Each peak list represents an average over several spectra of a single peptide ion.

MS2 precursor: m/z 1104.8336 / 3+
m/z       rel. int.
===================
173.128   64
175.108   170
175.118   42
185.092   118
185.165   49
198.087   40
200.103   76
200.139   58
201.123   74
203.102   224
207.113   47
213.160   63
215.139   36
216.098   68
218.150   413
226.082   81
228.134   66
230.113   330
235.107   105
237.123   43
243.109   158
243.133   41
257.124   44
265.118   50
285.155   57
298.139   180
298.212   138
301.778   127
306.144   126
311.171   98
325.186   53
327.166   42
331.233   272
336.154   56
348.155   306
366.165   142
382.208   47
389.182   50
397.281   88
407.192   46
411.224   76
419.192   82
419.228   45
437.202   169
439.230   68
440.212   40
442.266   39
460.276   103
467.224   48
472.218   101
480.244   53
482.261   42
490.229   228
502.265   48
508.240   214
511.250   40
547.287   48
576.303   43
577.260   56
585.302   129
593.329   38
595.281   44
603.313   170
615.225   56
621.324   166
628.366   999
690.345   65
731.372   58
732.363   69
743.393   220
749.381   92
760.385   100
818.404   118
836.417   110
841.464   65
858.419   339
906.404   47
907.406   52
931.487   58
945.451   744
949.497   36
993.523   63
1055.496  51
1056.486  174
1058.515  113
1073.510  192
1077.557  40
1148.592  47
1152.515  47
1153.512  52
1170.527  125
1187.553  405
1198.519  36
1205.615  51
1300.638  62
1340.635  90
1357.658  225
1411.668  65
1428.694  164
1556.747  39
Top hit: SGAFVWTT(ph)Y(ph)AALQSLQAGLNQSDDPAEIAK [very weak]; alternatively SGAFVWTT(ph)YAALQS(ph)LQAGLNQSDDPAEIAK [very weak]; alternatively SGAFVWT(ph)TYAALQS(ph)LQAGLNQSDDPAEIAK [very weak]; alternatively SGAFVWT(ph)TY(ph)AALQSLQAGLNQSDDPAEIAK [very weak]
Same sequence; the site is what is uncertain.
Peak annotations, taking the likeliest candidate: {"628.366": "y6", "945.451": "y9", "218.150": "y2", "1187.553": "y11", "858.419": "y8", "331.233": "y3", "1357.658": "y13", "743.393": "y7", "1073.510": "y10", "298.139": "int(PAE)", "1056.486": "y10-NH3", "1428.694": "y14", "243.109": "int(NQ)", "1170.527": "y11-NH3", "460.276": "y4", "1340.635": "y13-NH3", "200.103": "int(QA)", "411.224": "int(PAEI)", "201.123": "y2-NH3", "216.098": "b3", "228.134": "int(LN)", "1411.668": "y14-NH3", "1300.638": "y12", "200.139": "y2-H2O", "285.155": "int(GLN)", "1055.496": "y10-H2O", "257.124": "int(QAG)", "482.261": "int(PAEIA)", "243.133": "int(EI)", "198.087": "b3-H2O", "1556.747": "y15", "442.266": "y4-H2O", "215.139": "int(EI-CO)"}

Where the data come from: The sample analysed here came from Escherichia coli. Method used for fragmentation: HCD.